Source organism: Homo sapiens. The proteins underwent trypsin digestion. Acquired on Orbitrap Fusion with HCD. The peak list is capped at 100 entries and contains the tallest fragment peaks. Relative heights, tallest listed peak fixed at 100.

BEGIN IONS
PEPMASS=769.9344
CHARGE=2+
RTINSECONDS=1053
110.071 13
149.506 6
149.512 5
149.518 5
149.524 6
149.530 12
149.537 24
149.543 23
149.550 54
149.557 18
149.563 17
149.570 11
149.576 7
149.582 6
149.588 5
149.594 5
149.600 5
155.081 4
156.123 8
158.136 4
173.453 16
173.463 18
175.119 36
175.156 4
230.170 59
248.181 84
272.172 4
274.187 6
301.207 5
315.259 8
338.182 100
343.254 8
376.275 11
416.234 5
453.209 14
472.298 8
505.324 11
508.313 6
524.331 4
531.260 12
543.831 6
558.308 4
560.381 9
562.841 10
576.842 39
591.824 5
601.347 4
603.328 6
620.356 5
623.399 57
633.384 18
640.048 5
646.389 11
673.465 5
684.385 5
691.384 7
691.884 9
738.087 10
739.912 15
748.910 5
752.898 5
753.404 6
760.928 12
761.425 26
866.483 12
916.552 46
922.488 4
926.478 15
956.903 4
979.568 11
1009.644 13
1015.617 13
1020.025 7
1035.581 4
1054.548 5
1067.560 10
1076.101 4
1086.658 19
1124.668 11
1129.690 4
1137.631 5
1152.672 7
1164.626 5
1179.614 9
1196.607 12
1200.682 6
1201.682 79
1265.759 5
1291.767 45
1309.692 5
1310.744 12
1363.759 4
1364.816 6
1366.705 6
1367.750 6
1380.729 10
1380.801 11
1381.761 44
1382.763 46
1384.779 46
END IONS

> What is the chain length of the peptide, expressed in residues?
Length: 9 residues.

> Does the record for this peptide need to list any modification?
Yes. What should be reported: a TMT 6/10/11-plex tag on the N-terminus and a TMT 6/10/11-plex tag on K5.

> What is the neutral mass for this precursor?
Multiplying (m/z − 1.00728) by 2 gives a neutral mass of 1537.854 Da.

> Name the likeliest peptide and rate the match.
  (tmt)-LEAAK(tmt)DDYR [fairly confident]

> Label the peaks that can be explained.
175.119: y1
230.170: cleaved tag
315.259: a1
338.182: y2
343.254: b1
453.209: y3
472.298: b2
543.831: b6^2
601.347: b7^2
760.928: p-H2O^2
761.425: p-NH3^2
1067.560: y7
1086.658: b6
1196.607: y8
1201.682: b7

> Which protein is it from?
Protein Hook homolog 1 (HOOK1, Q9UJC3), residues 264 to 272 (other genes whose proteins hold it: 1).

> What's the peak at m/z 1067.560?
m/z 1067.560 corresponds to y7, i.e. the last 7 residues (AAKDDYR), charge 1+.